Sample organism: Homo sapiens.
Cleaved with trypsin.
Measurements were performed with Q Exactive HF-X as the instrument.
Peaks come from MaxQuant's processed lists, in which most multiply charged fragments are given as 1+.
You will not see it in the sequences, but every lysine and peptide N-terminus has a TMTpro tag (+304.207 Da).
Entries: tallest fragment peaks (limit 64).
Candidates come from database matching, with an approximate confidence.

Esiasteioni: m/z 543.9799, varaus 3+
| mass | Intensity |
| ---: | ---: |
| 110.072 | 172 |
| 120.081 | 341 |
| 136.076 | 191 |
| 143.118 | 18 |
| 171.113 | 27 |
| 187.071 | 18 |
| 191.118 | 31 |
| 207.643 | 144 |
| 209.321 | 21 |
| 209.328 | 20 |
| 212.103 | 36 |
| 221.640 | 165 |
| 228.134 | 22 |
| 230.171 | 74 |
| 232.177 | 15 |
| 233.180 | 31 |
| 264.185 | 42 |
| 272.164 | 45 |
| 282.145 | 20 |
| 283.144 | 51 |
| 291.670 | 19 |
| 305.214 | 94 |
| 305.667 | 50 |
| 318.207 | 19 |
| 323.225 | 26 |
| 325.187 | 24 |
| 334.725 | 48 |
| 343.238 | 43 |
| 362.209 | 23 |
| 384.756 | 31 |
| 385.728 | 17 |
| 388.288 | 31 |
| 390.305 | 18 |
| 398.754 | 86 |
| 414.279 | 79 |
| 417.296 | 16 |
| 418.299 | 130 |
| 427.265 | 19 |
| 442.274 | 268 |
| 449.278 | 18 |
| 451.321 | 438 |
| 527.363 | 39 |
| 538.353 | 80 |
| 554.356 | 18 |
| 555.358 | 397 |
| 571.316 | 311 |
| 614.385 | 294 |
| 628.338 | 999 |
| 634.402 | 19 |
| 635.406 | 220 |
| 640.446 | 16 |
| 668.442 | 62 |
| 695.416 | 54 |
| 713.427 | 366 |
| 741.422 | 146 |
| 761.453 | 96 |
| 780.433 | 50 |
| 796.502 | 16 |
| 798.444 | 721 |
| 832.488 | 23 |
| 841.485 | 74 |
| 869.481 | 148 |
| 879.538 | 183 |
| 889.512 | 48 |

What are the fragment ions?
451.321 -> y1, 614.385 -> y2, 761.453 -> y3, 832.488 -> y4, 889.512 -> y5, 442.274 -> b1, 221.640 -> b1²⁺, 571.316 -> b2, 628.338 -> b3, 741.422 -> b4, 798.444 -> b5, 869.481 -> b6, 305.667 -> b3-H2O²⁺, 362.209 -> b4-H2O²⁺, 780.433 -> b5-H2O, 414.279 -> a1, 713.427 -> a4, 841.485 -> a6, 143.118 -> GL-CO internal, 171.113 -> GL internal, 187.071 -> EG internal, 228.134 -> GLG internal, 110.072 -> imm. H, 120.081 -> imm. F, 136.076 -> imm. Y, 305.214 -> cleaved tag

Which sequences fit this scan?
1. HEGLGAFYK (confidence 0.99)

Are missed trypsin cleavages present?
No.

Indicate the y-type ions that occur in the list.
y1, y2, y3, y4 and y5.

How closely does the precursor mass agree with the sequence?
+0.4 ppm, based on a calculated m/z of 543.9797.

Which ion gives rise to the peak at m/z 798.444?
It is b5 at m/z 798.444: the first 5 residues (HEGLG), charge 1+.